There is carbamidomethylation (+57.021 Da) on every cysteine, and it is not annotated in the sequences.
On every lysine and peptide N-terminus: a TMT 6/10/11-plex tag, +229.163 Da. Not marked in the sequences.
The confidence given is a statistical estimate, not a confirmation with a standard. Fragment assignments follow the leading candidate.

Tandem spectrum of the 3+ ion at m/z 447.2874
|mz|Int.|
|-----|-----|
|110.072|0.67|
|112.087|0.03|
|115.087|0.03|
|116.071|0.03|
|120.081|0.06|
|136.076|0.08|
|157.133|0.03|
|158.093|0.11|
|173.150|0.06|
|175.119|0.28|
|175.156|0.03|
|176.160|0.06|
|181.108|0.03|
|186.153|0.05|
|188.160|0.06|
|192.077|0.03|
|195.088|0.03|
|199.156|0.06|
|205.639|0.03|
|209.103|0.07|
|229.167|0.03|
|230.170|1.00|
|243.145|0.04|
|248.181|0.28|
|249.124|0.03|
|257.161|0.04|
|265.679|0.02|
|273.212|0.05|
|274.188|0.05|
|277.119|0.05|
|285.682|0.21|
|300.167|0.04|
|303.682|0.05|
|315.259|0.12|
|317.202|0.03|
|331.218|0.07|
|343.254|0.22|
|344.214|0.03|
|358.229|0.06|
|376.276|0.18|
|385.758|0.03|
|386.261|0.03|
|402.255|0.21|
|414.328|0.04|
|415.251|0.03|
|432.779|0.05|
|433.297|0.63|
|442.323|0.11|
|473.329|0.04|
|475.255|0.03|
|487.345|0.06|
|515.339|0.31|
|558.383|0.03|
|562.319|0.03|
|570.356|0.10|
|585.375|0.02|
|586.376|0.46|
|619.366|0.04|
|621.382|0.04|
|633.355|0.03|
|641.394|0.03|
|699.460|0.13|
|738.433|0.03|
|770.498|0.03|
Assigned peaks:
y1	376.28
y2	433.30
y3	570.36
y3++	285.68
y4	641.39
b1	331.22
b2	402.26
b3	515.34
b4	586.38
b5	699.46
b6	770.50
a3	487.35
a4	558.38
internal AH-CO	181.11
internal HG	195.09
internal AH	209.10
imm. H	110.07
tag ion	230.17
Peptide matches:
* TALALAHGK (confidence 0.99)
Monoisotopic mass: 1338.8389 Da
Error: +1.1 ppm
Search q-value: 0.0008
Residues the ladder does not order: none

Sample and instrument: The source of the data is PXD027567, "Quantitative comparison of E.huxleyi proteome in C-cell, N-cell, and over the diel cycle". Taxon: Emiliania huxleyi. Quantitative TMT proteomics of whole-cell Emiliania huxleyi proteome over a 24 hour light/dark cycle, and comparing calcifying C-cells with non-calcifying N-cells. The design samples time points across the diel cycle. Digestion protease: trypsin. Instrument used: Q Exactive HF. Fragmentation used: HCD.